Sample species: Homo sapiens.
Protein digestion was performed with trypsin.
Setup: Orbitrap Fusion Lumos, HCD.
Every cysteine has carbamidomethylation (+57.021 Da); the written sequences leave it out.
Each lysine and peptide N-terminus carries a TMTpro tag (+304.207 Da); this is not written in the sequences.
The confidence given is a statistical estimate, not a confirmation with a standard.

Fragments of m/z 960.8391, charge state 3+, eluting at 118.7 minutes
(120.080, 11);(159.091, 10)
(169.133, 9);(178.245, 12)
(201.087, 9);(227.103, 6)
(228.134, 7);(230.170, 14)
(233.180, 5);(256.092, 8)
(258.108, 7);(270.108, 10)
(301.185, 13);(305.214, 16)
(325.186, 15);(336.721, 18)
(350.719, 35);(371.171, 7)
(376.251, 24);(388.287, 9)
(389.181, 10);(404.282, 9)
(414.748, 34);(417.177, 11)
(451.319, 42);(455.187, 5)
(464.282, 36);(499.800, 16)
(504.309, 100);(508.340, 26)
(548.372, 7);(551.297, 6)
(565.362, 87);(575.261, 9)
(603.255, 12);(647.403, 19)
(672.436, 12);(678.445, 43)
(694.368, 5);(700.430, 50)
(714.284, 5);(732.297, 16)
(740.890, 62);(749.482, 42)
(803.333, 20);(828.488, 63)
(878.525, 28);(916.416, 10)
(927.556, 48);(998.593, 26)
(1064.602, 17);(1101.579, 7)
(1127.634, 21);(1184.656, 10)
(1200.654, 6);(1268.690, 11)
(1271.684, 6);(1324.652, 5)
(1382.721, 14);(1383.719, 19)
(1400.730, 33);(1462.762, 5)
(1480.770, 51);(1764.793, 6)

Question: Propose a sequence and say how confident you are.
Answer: AQPVQVAEGSEPDGFWEALGGK
Assignment confidence: very strong, 99%

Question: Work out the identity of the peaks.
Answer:
451.319,y1
508.340,y2
565.362,y3
678.445,y4
749.482,y5
878.525,y6
1064.602,y7
1268.690,y9
1383.719,y10
1480.770,y11
740.890,y11++
376.251,b1
504.309,b2
700.430,b4
828.488,b5
927.556,b6
998.593,b7
1127.634,b8
1184.656,b9
1271.684,b10
1400.730,b11
1462.762,y11-H2O
1382.721,b11-H2O
672.436,a4
201.087,int AE
227.103,int EP
228.134,int VQ
258.108,int AEG
270.108,int PDG
325.186,int QPV
417.177,int PDGF
603.255,int PDGFW
732.297,int PDGFWE
120.080,immonium F
159.091,immonium W
305.214,intact tag

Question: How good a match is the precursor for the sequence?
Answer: The mass error is +0.1 ppm, as the calculated m/z is 960.8390.